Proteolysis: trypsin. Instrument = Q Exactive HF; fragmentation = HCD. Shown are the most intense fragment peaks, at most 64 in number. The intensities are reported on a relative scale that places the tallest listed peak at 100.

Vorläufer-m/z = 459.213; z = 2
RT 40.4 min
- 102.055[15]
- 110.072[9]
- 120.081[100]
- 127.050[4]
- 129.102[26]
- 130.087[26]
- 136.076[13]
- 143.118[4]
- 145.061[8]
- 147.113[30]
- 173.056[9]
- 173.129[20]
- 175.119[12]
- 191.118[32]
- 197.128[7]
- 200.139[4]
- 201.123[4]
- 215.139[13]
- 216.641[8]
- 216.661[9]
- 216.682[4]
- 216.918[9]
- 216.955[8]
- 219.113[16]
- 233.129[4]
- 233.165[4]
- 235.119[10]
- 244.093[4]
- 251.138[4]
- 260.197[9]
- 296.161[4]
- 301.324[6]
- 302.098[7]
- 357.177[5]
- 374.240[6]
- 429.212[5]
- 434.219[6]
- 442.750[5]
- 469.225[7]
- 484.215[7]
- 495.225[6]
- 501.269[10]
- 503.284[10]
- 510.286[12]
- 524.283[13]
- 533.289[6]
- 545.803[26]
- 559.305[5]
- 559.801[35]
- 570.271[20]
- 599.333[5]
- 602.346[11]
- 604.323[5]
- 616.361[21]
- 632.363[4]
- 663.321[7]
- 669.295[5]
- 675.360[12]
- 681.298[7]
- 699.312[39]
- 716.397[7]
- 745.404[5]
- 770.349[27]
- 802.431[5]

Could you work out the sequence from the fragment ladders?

From precursor m/z 459.213 and charge 2+, the neutral mass comes to 916.411 Da.

y series, C-terminal end first, starting from the mass of water plus a proton (19.018):
y1 175.119: +156.101 = R
y3 469.225: +294.106 = a gap consistent with F + M(+15.99), or M + Y
y4 570.271: +101.046 = T
y5 699.312: +129.041 = E
y6 770.349: +71.037 = A
Delta (MH+ - last y): 147.07 = F

Together the steps give FAET(294.106 Da)R, with each open stretch written as its mass.

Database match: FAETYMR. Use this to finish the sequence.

- YM: calculated 294.104, observed 294.106
The whole peptide comes to 916.411 Da, against 916.411 measured.

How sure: 0.99
Peak labels: 120.081 (immonium F); 699.312 (y5); 191.118 (a2); 770.349 (y6); 570.271 (y4); 219.113 (b2); 102.055 (immonium E); 136.076 (immonium Y); 175.119 (y1); 681.298 (y5-H2O); 469.225 (y3)